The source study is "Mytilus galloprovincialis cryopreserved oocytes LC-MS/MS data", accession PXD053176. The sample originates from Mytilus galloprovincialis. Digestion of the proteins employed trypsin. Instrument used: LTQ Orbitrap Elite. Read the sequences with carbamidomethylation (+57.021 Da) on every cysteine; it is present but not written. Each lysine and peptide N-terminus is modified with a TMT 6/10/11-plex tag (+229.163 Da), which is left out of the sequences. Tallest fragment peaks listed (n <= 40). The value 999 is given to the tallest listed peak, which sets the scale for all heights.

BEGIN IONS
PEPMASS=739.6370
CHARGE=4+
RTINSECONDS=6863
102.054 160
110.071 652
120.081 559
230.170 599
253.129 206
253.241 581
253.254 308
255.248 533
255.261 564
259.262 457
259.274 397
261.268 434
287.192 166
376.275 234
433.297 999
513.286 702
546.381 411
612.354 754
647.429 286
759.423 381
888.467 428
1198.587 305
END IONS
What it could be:
1. GPEVFEVDEHPRPQTTMETLGK (confidence 0.90)
Error: -0.8 ppm | Share of listed intensity explained: 63% | Cleavages seen: 9 of 21 | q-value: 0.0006 | Source protein: Acetyl-CoA acyltransferase 2 (MGAL_10B023465, A0A8B6C5G7) | Location: 216-237
Peaks accounted for: 102.05 imm E, 110.07 imm H, 120.08 imm F, 230.17 tag ion, 287.19 b1, 376.28 y1, 433.30 y2, 513.29 b3, 546.38 y3, 612.35 b4, 647.43 y4, 759.42 b5, 888.47 b6